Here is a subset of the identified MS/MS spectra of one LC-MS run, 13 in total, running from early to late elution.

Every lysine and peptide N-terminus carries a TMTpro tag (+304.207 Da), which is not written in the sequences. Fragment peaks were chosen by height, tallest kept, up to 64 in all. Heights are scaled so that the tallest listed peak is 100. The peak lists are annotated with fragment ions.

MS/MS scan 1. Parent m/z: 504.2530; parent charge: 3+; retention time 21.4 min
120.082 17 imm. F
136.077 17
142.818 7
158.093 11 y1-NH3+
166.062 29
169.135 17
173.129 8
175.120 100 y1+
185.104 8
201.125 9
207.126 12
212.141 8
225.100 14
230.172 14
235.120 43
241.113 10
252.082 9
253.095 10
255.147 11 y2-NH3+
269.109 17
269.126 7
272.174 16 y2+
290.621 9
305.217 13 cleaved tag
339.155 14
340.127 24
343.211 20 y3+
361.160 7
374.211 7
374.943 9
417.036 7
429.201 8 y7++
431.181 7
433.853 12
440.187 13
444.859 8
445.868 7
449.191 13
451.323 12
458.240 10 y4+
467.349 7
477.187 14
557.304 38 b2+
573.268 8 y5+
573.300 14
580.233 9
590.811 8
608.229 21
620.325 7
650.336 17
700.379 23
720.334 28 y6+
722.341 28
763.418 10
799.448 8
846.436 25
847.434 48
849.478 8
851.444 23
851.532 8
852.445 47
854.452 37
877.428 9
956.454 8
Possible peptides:
1) HDPHFDDAPR: very strong
Mods: only the fixed ones; Molecular formula: C60[13C]7H96N18[15N]2O20; Calculated mass: 1509.7285 Da; Intensity explained: 27%; Precursor neutral mass: 1509.737 Da; Stretches of unproven order: H1-D2

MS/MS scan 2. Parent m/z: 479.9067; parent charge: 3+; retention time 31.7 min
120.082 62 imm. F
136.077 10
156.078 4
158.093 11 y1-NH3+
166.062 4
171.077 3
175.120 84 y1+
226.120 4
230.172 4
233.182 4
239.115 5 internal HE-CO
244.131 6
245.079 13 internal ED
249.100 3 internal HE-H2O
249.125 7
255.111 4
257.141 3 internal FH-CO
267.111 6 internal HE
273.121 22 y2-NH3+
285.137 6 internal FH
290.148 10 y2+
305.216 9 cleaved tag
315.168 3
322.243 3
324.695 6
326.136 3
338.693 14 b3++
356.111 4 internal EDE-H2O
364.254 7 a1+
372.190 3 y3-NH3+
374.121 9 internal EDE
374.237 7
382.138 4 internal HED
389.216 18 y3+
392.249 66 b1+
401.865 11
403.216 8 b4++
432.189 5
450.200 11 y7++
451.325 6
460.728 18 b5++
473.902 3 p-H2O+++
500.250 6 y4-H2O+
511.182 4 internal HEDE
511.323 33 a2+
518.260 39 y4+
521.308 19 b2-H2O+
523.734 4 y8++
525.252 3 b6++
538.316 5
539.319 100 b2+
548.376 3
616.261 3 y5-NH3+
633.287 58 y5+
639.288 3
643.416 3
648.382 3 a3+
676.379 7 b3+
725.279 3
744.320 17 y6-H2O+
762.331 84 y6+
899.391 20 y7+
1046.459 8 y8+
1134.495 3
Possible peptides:
1) SFHEDEVDR: very strong
Mods: only the fixed ones; Molecular formula: C55[13C]7H93N15[15N]2O22; Calculated mass: 1436.6857 Da; Intensity explained: 88%; Precursor neutral mass: 1436.698 Da; Stretches of unproven order: none

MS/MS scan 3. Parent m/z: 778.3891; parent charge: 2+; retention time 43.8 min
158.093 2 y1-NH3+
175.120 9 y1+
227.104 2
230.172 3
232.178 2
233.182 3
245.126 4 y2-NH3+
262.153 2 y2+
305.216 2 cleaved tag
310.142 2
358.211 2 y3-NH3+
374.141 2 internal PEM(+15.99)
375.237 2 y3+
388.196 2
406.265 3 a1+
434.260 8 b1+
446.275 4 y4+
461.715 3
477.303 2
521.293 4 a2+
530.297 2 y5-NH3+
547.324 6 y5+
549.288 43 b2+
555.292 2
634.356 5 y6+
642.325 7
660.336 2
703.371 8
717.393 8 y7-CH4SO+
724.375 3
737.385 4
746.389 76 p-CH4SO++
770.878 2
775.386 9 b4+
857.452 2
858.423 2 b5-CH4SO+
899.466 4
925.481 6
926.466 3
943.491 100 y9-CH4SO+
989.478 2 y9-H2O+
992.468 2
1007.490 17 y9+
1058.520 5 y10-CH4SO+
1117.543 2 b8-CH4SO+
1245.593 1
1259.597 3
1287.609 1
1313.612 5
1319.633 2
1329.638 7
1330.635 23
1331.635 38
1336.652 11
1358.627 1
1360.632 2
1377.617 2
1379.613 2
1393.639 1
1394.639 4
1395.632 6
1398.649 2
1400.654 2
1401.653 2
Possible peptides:
1) EDPEM(+15.99)STALSR: very strong
Mods: oxidation on M5; Molecular formula: C57[13C]7H107N15[15N]2O25S; Calculated mass: 1554.7520 Da; Intensity explained: 64%; Precursor neutral mass: 1554.764 Da; Stretches of unproven order: P3-E4

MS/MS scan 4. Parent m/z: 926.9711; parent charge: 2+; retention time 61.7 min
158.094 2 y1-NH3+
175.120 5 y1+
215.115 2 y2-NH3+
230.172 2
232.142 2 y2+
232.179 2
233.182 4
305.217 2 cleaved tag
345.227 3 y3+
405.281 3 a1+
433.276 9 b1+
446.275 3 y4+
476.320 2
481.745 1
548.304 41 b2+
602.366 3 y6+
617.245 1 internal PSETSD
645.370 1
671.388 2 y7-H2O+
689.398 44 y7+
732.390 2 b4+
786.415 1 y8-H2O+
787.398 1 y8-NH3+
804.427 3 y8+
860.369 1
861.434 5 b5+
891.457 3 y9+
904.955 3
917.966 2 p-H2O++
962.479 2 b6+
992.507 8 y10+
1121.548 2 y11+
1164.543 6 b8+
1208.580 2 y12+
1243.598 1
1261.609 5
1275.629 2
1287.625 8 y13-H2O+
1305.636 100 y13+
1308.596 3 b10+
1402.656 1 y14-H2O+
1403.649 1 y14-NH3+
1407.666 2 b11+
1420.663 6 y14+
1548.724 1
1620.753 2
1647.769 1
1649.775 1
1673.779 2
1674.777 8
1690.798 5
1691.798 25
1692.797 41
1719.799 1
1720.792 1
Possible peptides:
1) QDPSETSDSGVTLGR: very strong
Mods: only the fixed ones; Molecular formula: C69[13C]7H126N20[15N]2O31; Calculated mass: 1851.9135 Da; Intensity explained: 71%; Precursor neutral mass: 1851.928 Da; Stretches of unproven order: none

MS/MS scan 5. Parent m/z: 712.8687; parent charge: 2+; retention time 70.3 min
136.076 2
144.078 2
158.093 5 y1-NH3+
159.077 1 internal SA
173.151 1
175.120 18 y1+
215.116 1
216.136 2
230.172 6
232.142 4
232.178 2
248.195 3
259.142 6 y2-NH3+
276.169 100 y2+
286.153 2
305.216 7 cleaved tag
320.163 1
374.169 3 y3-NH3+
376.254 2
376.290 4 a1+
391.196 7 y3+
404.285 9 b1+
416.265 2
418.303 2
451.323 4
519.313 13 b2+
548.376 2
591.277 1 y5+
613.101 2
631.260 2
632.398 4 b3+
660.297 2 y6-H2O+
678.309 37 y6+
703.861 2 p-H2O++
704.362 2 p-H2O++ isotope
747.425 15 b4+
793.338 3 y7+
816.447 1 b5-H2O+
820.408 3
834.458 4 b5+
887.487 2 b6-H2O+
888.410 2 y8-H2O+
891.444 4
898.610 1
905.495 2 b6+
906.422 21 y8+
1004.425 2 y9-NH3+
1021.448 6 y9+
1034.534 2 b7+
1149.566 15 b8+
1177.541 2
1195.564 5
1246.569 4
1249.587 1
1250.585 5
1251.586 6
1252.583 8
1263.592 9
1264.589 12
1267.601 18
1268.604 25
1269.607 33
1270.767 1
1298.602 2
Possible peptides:
1) VDLDSAEDTR: very strong
Mods: only the fixed ones; Molecular formula: C52[13C]7H98N14[15N]2O24; Calculated mass: 1423.7115 Da; Intensity explained: 63%; Precursor neutral mass: 1423.723 Da; Stretches of unproven order: none

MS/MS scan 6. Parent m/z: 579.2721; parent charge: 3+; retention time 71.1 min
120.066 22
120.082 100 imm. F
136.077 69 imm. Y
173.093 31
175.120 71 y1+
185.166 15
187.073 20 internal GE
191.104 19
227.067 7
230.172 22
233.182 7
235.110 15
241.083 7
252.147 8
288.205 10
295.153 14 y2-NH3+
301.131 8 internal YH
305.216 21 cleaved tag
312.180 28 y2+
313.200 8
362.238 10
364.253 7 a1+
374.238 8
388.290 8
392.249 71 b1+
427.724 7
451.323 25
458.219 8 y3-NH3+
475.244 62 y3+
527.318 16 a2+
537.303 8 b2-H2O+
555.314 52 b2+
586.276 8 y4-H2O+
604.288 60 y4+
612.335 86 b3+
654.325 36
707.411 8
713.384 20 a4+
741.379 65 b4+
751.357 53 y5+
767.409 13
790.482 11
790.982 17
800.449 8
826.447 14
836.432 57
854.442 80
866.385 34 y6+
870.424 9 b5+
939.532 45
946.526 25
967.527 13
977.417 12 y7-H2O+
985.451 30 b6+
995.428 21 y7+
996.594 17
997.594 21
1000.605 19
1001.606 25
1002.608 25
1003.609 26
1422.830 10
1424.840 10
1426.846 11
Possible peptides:
1) SYGEEDFEYHR: very strong
Mods: only the fixed ones; Molecular formula: C71[13C]7H107N17[15N]2O26; Calculated mass: 1734.7810 Da; Intensity explained: 57%; Precursor neutral mass: 1734.794 Da; Stretches of unproven order: none

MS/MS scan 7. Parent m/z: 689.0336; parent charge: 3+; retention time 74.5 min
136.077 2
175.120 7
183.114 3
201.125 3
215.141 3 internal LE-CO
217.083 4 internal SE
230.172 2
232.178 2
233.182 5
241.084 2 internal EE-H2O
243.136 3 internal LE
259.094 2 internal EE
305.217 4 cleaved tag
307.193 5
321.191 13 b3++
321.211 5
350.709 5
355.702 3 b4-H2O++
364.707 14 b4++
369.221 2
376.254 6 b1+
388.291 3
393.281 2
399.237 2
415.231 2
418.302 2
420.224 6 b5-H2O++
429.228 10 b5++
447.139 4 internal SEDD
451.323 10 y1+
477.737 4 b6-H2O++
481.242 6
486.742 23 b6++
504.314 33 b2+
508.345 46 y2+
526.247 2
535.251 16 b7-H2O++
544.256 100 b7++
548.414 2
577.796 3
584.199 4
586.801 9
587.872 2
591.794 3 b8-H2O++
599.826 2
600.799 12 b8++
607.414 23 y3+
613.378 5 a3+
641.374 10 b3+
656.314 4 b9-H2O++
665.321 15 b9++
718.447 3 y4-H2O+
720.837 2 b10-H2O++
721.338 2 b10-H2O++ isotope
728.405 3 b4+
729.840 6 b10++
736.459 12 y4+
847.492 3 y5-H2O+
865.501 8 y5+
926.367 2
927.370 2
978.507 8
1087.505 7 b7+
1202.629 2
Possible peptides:
1) AQHSEDDLEEVGK: very strong
Mods: only the fixed ones; Molecular formula: C75[13C]14H143N19[15N]4O32; Calculated mass: 2064.0621 Da; Intensity explained: 81%; Precursor neutral mass: 2064.079 Da; Stretches of unproven order: none

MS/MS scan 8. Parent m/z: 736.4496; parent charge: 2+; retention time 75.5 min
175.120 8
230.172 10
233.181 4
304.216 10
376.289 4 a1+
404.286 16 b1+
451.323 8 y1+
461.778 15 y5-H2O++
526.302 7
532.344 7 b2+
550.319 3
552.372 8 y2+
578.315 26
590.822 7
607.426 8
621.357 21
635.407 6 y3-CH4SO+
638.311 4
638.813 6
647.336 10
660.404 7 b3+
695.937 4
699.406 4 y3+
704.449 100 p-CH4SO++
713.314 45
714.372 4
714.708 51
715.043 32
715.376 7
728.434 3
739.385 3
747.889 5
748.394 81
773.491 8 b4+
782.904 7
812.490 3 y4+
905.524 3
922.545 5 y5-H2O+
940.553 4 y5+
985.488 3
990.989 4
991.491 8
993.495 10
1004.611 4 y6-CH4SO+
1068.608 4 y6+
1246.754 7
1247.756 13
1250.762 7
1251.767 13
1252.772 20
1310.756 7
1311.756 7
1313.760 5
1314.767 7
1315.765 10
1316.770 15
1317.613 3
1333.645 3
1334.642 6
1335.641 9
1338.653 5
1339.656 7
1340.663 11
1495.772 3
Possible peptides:
1) VQQLM(+15.99)TK: strong
Mods: oxidation on M5; Molecular formula: C52[13C]14H116N12[15N]4O18S; Calculated mass: 1470.8725 Da; Intensity explained: 27%; Precursor neutral mass: 1470.885 Da; Stretches of unproven order: none

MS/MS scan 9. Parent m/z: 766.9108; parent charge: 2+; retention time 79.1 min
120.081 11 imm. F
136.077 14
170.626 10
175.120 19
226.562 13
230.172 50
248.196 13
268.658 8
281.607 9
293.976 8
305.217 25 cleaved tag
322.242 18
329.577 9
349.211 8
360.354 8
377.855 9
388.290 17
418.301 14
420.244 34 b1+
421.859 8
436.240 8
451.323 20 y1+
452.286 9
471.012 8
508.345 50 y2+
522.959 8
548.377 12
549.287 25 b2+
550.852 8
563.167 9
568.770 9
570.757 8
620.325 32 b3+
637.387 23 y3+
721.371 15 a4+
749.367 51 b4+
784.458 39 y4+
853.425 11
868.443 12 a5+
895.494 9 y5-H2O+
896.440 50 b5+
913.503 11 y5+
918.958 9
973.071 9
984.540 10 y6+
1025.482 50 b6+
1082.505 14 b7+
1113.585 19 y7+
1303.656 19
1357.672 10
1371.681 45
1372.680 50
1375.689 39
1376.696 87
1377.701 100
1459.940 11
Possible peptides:
1) DEAEFEGK: very strong
Mods: only the fixed ones; Molecular formula: C55[13C]14H107N11[15N]4O23; Calculated mass: 1531.8015 Da; Intensity explained: 42%; Precursor neutral mass: 1531.807 Da; Stretches of unproven order: none

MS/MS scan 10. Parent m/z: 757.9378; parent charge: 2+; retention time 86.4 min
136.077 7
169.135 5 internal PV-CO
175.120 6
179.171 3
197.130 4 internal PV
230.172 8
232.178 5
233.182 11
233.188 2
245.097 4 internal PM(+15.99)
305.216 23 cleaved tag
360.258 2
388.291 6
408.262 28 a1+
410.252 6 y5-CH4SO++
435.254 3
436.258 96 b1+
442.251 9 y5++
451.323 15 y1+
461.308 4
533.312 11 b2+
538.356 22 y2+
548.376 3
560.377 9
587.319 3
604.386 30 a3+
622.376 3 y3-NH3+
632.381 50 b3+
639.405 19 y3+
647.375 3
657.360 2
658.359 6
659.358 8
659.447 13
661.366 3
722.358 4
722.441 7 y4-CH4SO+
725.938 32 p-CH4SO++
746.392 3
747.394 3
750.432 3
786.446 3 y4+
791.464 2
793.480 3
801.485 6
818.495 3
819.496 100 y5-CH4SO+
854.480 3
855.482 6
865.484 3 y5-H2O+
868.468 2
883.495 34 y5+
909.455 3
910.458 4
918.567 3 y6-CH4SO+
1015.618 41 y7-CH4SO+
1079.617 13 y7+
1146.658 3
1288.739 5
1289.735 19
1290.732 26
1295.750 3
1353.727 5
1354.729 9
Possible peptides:
1) MPVPM(+15.99)TSK: very strong
Mods: oxidation on M5; Molecular formula: C54[13C]14H117N11[15N]4O18S2; Calculated mass: 1513.8494 Da; Intensity explained: 72%; Precursor neutral mass: 1513.861 Da; Stretches of unproven order: none

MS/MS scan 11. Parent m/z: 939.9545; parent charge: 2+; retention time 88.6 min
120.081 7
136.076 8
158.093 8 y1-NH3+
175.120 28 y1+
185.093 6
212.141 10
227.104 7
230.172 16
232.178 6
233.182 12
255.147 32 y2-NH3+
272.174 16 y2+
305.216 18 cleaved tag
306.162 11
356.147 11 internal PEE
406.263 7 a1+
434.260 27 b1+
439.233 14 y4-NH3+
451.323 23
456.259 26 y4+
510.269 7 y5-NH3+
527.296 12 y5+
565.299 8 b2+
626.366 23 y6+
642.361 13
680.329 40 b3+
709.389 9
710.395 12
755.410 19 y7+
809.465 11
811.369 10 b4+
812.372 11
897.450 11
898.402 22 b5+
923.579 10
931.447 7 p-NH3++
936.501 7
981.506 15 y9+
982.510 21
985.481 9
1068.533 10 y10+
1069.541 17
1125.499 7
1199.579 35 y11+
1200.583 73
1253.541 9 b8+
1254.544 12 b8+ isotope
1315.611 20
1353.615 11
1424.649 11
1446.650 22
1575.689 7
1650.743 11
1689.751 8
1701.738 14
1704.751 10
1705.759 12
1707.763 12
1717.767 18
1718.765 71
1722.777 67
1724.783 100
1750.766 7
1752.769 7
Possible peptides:
1) EMDMSPEEVAPSPR: very strong
Mods: only the fixed ones; Molecular formula: C72[13C]7H128N18[15N]2O28S2; Calculated mass: 1877.8824 Da; Intensity explained: 37%; Precursor neutral mass: 1877.894 Da; Stretches of unproven order: P6-E7, P11-S12

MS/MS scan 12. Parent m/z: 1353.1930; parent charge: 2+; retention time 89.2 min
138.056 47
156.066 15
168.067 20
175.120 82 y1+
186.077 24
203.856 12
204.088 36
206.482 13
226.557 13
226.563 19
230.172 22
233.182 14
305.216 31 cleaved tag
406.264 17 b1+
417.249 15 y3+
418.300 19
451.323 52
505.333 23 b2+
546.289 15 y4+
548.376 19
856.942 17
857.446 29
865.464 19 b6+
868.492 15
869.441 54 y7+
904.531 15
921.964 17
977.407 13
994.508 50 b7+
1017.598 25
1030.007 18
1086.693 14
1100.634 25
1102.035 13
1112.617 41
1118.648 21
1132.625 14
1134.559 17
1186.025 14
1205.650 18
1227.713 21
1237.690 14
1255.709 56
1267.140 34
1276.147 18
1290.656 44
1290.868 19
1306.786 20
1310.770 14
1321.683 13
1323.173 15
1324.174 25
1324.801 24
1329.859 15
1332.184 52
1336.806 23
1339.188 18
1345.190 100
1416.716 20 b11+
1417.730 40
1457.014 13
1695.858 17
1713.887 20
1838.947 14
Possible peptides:
1) TVSGSEEPLPDTYRPPEELER: strong
Mods: only the fixed ones; Molecular formula: C111[13C]7H186N28[15N]2O42; Calculated mass: 2704.3516 Da; Intensity explained: 20%; Precursor neutral mass: 2704.371 Da; Stretches of unproven order: S3-E6, P8-D11, T12-R14, P15-E17, L19-E20

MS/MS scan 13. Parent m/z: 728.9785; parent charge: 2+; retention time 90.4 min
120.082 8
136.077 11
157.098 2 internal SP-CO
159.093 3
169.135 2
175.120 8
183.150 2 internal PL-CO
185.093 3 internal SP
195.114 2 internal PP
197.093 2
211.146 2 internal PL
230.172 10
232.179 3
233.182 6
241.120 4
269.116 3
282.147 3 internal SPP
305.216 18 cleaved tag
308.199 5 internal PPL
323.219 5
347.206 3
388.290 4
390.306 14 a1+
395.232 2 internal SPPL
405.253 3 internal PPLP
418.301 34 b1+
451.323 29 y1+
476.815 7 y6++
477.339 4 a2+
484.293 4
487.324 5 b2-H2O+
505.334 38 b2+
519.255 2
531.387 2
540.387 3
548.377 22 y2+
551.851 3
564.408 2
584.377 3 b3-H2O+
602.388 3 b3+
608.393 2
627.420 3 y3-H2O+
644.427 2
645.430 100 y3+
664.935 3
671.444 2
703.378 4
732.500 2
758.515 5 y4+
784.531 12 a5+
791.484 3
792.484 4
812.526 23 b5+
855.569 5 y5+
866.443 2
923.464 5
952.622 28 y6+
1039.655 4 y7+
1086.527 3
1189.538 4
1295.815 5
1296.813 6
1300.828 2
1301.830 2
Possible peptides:
1) LSPPLPPK: very strong
Mods: only the fixed ones; Molecular formula: C57[13C]14H119N11[15N]4O16; Calculated mass: 1455.9310 Da; Intensity explained: 73%; Precursor neutral mass: 1455.942 Da; Stretches of unproven order: none

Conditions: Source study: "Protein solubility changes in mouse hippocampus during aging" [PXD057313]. Sample source (organism): Mus musculus. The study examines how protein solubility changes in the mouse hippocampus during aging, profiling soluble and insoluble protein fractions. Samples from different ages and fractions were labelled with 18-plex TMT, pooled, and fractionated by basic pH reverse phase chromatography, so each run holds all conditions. Conditions of this sample: run type: fraction series; material: hippocampus; fraction: 14. The proteins were cleaved with trypsin. The spectra come from Orbitrap Exploris 480, and fragmentation was by HCD.